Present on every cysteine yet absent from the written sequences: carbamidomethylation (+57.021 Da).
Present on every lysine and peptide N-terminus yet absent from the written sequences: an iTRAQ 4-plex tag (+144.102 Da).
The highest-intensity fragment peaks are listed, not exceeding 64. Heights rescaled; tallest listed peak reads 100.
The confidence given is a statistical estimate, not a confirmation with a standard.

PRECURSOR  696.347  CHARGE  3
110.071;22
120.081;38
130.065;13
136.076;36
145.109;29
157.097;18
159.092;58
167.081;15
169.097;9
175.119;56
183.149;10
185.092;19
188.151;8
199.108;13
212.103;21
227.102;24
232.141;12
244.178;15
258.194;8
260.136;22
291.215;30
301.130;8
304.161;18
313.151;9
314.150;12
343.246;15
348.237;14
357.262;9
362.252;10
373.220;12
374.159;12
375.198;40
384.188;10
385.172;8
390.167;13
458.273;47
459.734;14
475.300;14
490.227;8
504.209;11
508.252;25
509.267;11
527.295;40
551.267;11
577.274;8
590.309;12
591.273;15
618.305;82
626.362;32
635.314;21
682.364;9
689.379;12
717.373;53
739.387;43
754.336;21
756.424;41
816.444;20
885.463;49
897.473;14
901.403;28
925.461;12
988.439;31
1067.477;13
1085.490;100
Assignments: imm F at 120.081; imm Y at 136.076; cleaved tag at 145.109; int. PS-CO at 157.097; int. PS-H2O at 167.081; y_1 at 175.119; int. PS at 185.092; b_1 at 244.178; y_2 at 304.161; b_2 at 343.246; y_3 at 375.198; b_3 at 458.273; y_4 at 490.227; a_4 at 590.309; y_5 at 591.273; b_4 at 618.305; a_5 at 689.379; b_5 at 717.373; y_6 at 754.336; b_6 at 816.444; b_7-H2O at 885.463; y_7 at 901.403; y_8 at 988.439; y_9-H2O at 1067.477; y_9 at 1085.490
Ranked matches:
  VVDCVVSVPSFYTDAER 99%
Modified residues: only the fixed ones
Molecular formula: C89[13C]3H143N22[15N]O30S
Calculated mass: 2086.0163 Da
Intensity explained: 54%
Backbone bonds with an ion: 15 of 16
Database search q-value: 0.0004
Protein match: Heat shock 70 kDa protein 4 (Hspa4, Q61316)
Protein positions: 137-153
Organism: Mus musculus
Observed mass: 2086.019 Da
Cleavage: one end was not made by the enzyme
Residues whose order the peaks leave open: S7-V8

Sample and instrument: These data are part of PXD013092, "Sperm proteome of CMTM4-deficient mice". The sample comes from Mus musculus. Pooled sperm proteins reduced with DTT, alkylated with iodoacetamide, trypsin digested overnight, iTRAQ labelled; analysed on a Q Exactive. Sample details: material: sperm; itraq mix: Cmtm4 knockout and wild type. Protease used: trypsin. Spectra were acquired on Q Exactive.